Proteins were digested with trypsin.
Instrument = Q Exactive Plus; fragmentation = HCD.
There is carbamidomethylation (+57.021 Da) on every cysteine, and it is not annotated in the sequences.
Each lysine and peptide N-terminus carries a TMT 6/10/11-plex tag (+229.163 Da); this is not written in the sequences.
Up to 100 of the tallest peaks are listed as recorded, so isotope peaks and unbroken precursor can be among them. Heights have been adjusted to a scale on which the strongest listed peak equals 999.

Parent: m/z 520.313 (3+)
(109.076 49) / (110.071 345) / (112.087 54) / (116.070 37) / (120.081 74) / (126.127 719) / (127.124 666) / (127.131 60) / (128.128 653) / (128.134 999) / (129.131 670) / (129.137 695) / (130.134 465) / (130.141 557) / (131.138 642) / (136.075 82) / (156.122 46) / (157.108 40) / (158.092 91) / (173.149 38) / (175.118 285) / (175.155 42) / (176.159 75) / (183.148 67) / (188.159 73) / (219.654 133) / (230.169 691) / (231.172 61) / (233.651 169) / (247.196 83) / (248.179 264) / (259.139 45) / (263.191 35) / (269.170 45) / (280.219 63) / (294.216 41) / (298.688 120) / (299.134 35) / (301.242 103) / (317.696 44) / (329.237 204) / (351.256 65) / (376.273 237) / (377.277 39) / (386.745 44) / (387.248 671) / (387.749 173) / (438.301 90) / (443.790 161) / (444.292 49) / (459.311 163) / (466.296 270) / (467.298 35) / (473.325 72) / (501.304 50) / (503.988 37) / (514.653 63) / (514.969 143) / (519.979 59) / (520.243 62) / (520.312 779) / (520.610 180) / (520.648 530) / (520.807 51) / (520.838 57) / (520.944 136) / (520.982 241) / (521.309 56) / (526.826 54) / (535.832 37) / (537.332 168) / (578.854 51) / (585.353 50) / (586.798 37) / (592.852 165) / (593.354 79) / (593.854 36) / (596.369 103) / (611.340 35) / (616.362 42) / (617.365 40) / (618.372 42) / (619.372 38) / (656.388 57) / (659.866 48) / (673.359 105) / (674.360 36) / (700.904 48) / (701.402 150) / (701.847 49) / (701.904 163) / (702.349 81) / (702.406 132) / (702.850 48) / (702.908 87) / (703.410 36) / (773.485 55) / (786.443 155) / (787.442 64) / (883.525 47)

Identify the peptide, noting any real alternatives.
KADLPSNVTR, 0.99

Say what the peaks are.
y(1) (175.118) | y(6) (673.359) | y(7) (786.443) | b(1)++ (294.216) | b(3) (773.485) | b(3)++ (387.248) | b(4)++ (443.790) | b(6)++ (535.832) | b(7)++ (592.852) | y(1)-H2O (157.108) | y(1)-NH3 (158.092) | y(2)-NH3 (259.139) | b(6)-H2O++ (526.826) | prec+++ (520.312) | int PSN (299.134) | imm R-NH3 (112.087) | cleaved tag (230.169) | reporter (126.127) | reporter (127.124) | reporter (127.131) | reporter (128.128) | reporter (128.134) | reporter (129.131) | reporter (129.137) | reporter (130.134) | reporter (130.141) | reporter (131.138) | cleaved tag isotope (231.172) | b(3)++ isotope (387.749) | b(4)++ isotope (444.292) | prec+++ isotope (520.648) | b(7)++ isotope (593.354) | b(7)++ 2nd isotope (593.854) | y(6) isotope (674.360) | y(7) isotope (787.442)

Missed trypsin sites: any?
Missed cleavages: 1; C-terminal to K1.

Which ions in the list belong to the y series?
y1, y6 and y7.

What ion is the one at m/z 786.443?
Peak at m/z 786.443, assigned y(7): the last 7 residues (LPSNVTR), charge 1+.